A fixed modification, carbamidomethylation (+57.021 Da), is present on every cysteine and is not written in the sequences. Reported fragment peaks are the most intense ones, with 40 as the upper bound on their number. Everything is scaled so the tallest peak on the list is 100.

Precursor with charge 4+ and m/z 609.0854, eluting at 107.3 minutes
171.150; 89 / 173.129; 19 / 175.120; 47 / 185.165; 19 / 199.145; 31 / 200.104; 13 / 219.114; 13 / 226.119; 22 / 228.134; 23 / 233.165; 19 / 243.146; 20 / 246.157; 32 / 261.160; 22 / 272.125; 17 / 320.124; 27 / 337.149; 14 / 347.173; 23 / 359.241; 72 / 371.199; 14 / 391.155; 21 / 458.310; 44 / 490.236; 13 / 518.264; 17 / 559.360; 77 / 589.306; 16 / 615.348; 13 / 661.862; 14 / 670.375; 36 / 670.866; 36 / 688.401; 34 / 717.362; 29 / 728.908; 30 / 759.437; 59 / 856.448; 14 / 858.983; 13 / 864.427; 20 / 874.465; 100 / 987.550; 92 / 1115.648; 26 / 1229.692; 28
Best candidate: VVGDFAQFLVQNKLDAETVLAR (99%)
Elemental formula: C110H177N29O33
Precursor error: +2.5 ppm
Matched intensity: 87%
Bond coverage: 17 of 21
Protein match: pyruvate carboxylase (BN1205_032410, V4YQK1)
Protein positions: 1127-1148
Organism: Toxoplasma gondii
Measured neutral mass: 2432.312 Da
Stretches of unproven order: G3-F5, V10-Q11
Ions assigned:
171.150; 89 a2 / 173.129; 19 none / 175.120; 47 y1 / 185.165; 19 none / 199.145; 31 b2 / 200.104; 13 int AQ / 219.114; 13 int FA / 226.119; 22 none / 228.134; 23 int VQ / 233.165; 19 int FL-CO / 243.146; 20 int NK / 246.157; 32 y2 / 261.160; 22 int FL / 272.125; 17 int VGD / 320.124; 27 int GDF / 337.149; 14 none / 347.173; 23 int FAQ / 359.241; 72 y3 / 371.199; 14 none / 391.155; 21 none / 458.310; 44 y4 / 490.236; 13 none / 518.264; 17 b5 / 559.360; 77 y5 / 589.306; 16 b6 / 615.348; 13 y11(2+) / 661.862; 14 none / 670.375; 36 none / 670.866; 36 y12-NH3(2+) / 688.401; 34 y6 / 717.362; 29 b7 / 728.908; 30 y13(2+) / 759.437; 59 y7 / 856.448; 14 y8-H2O / 858.983; 13 y15(2+) / 864.427; 20 b8 / 874.465; 100 y8 / 987.550; 92 y9 / 1115.648; 26 y10 / 1229.692; 28 y11

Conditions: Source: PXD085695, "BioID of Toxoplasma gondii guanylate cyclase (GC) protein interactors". The biological material was derived from Toxoplasma gondii RH. Conditions of this sample: strain: RH; material: tachyzoites (purified from human foreskin fibroblasts); treatment: biotin 160 µM; time: 18 h; medium: D10 medium on human foreskin fibroblasts; extract: streptavidin pull-down of biotinylated proteins, on-bead trypsin digest. Proteins were subjected to digestion with trypsin. Data acquired on Q Exactive.